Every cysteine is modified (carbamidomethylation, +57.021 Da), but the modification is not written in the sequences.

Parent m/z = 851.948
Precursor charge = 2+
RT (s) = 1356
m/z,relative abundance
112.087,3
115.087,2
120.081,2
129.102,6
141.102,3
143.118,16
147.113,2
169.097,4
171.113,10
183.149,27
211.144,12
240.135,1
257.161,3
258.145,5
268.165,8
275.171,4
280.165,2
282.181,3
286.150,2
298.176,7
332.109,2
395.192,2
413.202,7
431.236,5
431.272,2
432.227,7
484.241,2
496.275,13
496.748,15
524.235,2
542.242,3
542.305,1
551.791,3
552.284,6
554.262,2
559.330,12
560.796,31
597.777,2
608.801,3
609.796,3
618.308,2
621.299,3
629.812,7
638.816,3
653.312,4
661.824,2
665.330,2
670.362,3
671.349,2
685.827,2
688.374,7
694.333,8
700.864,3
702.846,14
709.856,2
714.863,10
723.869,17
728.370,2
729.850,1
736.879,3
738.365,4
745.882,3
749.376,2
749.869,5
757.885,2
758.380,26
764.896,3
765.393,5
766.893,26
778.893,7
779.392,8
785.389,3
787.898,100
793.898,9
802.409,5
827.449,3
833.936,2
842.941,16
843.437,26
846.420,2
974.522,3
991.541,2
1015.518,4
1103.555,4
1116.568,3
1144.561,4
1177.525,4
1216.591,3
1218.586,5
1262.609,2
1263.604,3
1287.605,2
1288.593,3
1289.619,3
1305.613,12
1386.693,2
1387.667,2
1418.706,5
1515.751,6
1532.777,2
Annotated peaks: 112.087: Imm-R-17 | 120.081: Imm-F | 129.102: y1-18 | 141.102: internal-AP-28 | 143.118: a2 | 147.113: y1 | 169.097: internal-AP | 171.113: b2 | 183.149: internal-PL-28 | 211.144: internal-PL | 257.161: y2-18 | 258.145: y2-17 | 268.165: b3 | 275.171: y2 | 280.165: internal-PLS-18 | 282.181: internal-APL | 286.150: internal-RE | 298.176: internal-PLS | 332.109: internal-SDE | 413.202: internal-PLSD | 431.272: y3 | 496.275: y8^2 | 542.242: internal-PLSDE | 542.305: y5-17 | 551.791: y9-18^2 | 552.284: y9-17^2 | 559.330: y5 | 560.796: y9^2 | 609.796: y10-17^2 | 618.308: y10^2 | 653.312: y11-17^2 | 661.824: y11^2 | 670.362: y6-18 | 671.349: y6-17 | 688.374: y6 | 694.333: b7-18 | 709.856: y12-17^2 | 714.863: b13^2 | 757.885: y13-18^2 | 758.380: y13-17^2 | 766.893: y13^2 | 778.893: b14^2 | 779.392: b14^2 M+1 | 793.898: y14-17^2 | 802.409: y14^2 | 827.449: y7-17 | 842.941: prec-18^2 | 843.437: prec-17^2 | 974.522: y8-17 | 991.541: y8 | 1015.518: b9 | 1103.555: y9-17 | 1116.568: a10 | 1144.561: b10 | 1218.586: y10-17 | 1305.613: y11-17 | 1418.706: y12-17 | 1515.751: y13-17 | 1532.777: y13
Top hit: VAPLSDEFREGARQK, probability 99%
PTMs: none; Theoretical neutral mass: 1701.8798 Da; Cleavages seen: 12 of 14; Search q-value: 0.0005; Protein: Apolipoprotein A-I (APOA1, A0A3Q2KK07); Position in protein: 120-134; Organism: Equus caballus; Order taken from the database: F8-R9, G11-A12

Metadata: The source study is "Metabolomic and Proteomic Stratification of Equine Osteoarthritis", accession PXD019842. organism=Equus caballus. Sample conditions: material: synovial fluid; extract: ProteoMiner depleted. Proteolysis: trypsin. Mass spectrometer used: Q Exactive.